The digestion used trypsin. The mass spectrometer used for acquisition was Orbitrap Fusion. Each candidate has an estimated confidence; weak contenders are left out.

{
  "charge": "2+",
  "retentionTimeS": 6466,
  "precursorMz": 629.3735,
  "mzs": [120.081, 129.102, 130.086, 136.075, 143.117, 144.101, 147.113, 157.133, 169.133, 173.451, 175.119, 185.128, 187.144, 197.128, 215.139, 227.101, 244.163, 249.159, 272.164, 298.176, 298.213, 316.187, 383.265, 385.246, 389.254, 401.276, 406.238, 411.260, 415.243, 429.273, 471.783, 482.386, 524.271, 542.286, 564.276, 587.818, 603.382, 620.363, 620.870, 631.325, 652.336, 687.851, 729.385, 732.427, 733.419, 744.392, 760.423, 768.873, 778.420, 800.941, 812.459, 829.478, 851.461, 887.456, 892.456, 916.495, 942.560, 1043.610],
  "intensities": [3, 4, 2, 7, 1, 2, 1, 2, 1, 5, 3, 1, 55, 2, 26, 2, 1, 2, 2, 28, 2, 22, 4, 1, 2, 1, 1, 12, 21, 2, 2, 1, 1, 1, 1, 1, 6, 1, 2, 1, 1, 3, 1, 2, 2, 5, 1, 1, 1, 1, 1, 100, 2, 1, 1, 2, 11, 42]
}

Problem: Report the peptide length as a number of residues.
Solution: Residues: 11.

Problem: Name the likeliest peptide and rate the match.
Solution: TITLPETLTIR (99%)

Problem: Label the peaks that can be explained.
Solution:
ion	m/z
y1	175.119
a2	187.144
b2-H2O	197.128
b2	215.139
int PE	227.101
b3-H2O	298.176
b3	316.187
y3	389.254
a4	401.276
y7-H2O^2+	406.238
b4-H2O	411.260
y7^2+	415.243
b4	429.273
y8^2+	471.783
y5	603.382
precursor-H2O^2+	620.363
precursor-H2O^2+ M+1	620.870
y6	732.427
y7-NH3	812.459
y7	829.478
y8	942.560
y9	1043.610

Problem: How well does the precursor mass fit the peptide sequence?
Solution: The mass error is -1.2 ppm, as the calculated m/z is 629.3743.